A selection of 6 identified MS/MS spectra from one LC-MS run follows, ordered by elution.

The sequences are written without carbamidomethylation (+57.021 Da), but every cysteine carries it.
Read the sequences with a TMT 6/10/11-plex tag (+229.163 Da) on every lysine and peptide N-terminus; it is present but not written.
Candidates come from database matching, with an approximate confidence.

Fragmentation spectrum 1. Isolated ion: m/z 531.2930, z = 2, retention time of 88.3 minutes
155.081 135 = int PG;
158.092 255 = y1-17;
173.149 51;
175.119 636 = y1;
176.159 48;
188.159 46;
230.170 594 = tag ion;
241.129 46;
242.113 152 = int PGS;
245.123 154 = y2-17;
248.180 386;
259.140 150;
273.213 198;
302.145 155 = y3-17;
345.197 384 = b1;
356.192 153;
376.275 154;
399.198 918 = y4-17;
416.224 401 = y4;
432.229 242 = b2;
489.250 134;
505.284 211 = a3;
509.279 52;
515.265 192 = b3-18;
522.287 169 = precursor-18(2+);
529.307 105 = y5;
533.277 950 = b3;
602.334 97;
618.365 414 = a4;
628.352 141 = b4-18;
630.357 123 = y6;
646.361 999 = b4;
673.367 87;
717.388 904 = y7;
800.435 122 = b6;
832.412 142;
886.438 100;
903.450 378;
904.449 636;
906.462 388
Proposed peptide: DSTLPGSR (prob. 99%)

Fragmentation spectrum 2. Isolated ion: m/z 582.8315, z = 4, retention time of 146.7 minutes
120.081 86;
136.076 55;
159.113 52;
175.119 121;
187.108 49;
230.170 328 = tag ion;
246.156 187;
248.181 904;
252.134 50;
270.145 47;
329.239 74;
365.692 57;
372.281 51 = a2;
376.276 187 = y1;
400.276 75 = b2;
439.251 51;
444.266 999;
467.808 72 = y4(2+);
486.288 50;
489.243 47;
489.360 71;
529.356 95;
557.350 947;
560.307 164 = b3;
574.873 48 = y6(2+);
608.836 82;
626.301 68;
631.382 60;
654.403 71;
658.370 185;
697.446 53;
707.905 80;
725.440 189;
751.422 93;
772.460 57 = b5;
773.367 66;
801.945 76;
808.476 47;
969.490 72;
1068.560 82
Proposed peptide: GICVICMDTISNKK with an M+2 precursor (prob. 85%)

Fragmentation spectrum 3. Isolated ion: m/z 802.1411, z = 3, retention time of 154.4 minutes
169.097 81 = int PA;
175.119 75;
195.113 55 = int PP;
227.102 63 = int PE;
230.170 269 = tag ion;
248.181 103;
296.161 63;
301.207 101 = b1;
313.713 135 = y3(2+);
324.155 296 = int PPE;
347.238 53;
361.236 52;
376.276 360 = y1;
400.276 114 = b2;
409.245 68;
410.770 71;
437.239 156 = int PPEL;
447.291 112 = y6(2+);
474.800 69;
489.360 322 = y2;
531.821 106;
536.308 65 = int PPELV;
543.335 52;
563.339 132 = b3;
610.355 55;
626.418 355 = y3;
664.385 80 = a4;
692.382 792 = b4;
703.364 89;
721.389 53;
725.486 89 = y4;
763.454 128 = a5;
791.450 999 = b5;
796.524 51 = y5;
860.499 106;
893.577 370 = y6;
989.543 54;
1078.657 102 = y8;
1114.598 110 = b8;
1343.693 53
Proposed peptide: AVYEVPPELVGQPAVHLK (prob. 99%)

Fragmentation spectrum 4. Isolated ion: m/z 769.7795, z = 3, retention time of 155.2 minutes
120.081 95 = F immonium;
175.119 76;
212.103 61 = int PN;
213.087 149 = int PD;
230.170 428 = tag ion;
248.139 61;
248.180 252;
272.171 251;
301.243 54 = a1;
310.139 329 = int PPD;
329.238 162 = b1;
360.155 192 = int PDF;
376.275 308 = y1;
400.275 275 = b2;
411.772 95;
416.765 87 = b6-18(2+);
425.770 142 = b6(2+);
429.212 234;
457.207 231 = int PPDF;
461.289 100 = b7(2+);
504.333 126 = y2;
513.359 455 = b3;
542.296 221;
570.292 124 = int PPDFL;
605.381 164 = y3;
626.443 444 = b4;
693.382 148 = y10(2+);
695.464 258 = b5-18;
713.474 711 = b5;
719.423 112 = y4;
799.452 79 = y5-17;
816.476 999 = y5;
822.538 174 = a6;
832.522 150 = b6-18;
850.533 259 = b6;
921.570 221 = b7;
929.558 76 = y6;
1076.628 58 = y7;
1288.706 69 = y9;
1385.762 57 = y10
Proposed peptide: VALLSHAPPDFLPNTQK with an M+1 precursor (prob. 99%)

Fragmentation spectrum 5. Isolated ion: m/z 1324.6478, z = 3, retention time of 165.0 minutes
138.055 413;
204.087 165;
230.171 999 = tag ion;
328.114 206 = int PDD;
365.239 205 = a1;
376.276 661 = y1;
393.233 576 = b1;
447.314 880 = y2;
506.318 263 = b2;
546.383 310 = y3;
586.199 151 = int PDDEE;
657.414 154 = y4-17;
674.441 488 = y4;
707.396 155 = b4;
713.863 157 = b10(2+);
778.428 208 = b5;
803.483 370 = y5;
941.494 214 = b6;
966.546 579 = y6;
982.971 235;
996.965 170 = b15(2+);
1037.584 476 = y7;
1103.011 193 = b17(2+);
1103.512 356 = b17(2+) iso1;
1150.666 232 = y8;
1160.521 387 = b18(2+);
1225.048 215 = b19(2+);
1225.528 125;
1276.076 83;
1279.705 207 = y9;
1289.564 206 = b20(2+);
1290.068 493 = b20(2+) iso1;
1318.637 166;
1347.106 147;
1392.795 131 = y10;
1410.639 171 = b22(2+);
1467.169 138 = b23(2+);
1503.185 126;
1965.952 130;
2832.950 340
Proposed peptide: YLSNAYAREEFASTCPDDEEIELAYEQVAK with an M+2 precursor (prob. 99%)

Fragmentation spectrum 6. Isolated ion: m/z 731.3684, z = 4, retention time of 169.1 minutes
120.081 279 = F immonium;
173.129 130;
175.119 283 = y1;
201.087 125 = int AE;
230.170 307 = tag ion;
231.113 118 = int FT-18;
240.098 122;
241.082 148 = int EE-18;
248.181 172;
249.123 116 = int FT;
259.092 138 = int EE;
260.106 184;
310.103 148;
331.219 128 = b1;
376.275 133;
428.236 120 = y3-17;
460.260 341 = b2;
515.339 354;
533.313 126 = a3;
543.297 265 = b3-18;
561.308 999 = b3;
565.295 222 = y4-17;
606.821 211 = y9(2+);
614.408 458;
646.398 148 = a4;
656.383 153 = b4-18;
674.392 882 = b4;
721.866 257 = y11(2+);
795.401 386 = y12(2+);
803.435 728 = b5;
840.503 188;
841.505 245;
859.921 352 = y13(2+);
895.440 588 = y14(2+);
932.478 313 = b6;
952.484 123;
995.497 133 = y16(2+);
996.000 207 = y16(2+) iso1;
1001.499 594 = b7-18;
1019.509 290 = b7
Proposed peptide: TETIEESLAEFTEQFNQLHNRR with an M+1 precursor (prob. 99%)

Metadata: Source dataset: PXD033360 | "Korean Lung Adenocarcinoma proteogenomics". Sample origin: Homo sapiens. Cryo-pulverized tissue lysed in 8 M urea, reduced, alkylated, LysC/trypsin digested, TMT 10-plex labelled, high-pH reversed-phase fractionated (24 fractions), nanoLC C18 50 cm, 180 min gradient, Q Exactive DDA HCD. Sample details: material: lung tissue; clinical group: never-smoker lung adenocarcinoma without EGFR or ALK alteration; extract: tryptic peptides, high-pH reversed-phase fraction, global proteome; fraction: 21. Protease: trypsin. MS2 spectra: HCD, acquired on Q Exactive.